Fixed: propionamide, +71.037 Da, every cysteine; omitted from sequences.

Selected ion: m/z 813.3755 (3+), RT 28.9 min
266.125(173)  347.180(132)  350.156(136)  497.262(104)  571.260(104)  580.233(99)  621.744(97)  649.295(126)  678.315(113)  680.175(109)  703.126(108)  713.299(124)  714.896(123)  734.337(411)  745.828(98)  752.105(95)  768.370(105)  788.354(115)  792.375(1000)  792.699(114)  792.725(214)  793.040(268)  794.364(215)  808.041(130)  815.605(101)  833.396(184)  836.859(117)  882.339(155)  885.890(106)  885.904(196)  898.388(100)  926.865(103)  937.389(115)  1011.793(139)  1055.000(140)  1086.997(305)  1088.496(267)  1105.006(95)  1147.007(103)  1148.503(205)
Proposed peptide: HQGVMVGMGQKDCYVGDEAQSK
Certainty: 0.60
Measured neutral mass: 2437.105 Da
Matched peaks: 266.125 b2, 713.299 b13-17^2+, 734.337 y7, 833.396 y8, 1086.997 y20^2+

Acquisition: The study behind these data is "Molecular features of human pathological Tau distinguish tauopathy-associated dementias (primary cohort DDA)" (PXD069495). The material is from Homo sapiens. The sample: material: cerebral cortex; clinical group: chronic traumatic encephalopathy; extract: sarkosyl-insoluble fraction. The protease here was trypsin. The experiment used timsTOF Pro as its mass spectrometer.